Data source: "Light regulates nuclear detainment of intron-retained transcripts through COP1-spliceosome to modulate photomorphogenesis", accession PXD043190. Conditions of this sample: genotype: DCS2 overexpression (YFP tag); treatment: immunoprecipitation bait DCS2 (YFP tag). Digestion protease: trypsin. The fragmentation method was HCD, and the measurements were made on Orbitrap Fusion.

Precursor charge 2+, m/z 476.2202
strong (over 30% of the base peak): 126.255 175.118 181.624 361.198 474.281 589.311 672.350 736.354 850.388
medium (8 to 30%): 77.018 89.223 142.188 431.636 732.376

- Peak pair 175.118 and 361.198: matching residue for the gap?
  Observed 186.080, residue mass 186.079, matched to tryptophan (W).

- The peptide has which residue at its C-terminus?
  Arginine [R].

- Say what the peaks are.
  175.118 (y1), 361.198 (y2), 474.281 (y3), 589.311 (y4), 736.354 (y5), 850.388 (y6), 672.350 (y5-64)

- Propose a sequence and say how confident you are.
  TNM[+15.9949]DLWR 0.99

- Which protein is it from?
  Protein TRIGALACTOSYLDIACYLGLYCEROL 4, chloroplastic (TGD4, Q9M903), residues 268 to 274 (not unique: other genes encoding it, 5).

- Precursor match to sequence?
  The expected m/z is 476.2213, making the error -2.3 ppm.

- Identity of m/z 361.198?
  mz=361.198; ion=y2; description=the last 2 residues (WR), charge 1+